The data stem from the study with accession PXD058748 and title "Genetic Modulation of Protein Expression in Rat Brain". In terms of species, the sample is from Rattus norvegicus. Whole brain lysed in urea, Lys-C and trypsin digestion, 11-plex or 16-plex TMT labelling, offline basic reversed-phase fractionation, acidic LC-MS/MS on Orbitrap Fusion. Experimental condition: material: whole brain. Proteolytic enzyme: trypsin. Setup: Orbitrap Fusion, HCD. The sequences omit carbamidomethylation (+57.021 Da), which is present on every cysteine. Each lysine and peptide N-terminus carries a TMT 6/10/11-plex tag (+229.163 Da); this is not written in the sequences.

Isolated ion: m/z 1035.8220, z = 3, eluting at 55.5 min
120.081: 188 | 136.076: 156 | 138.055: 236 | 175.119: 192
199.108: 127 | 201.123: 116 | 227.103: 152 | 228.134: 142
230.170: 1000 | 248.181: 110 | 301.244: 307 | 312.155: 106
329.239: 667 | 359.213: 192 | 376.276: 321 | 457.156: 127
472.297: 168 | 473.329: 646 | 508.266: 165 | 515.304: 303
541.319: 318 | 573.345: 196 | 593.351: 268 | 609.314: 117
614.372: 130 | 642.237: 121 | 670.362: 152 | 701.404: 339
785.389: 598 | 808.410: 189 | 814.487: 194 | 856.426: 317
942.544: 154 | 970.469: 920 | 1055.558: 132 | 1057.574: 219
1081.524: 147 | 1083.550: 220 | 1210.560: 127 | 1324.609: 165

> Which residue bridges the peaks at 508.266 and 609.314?
The step is 101.048; threonine (T) has residue mass 101.048 and matches it.

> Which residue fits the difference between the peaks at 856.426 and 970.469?
The residue mass of asparagine (N) is 114.043, which matches the gap of 114.043.

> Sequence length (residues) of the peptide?
24 residues.

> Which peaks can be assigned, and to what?
175.119 = y1 | 508.266 = y3 | 609.314 = y4 | 808.410 = y6 | 1081.524 = y8 | 1210.560 = y9 | 1324.609 = y10 | 329.239 = b1 | 541.319 = b3 | 670.362 = b4 | 785.389 = b5 | 856.426 = b6 | 970.469 = b7 | 1083.550 = b8 | 301.244 = a1 | 1055.558 = a8 | 199.108 = int. PE-CO | 227.103 = int. PE | 228.134 = int. NL | 457.156 = int. PDED | 642.237 = int. PDEDAN | 120.081 = immonium F | 230.170 = intact tag

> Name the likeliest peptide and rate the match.
VPDEDANLIPPEM[Oxidation]DNECIAQTWFR, 99%

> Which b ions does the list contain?
b1, b3, b4, b5, b6, b7 and b8.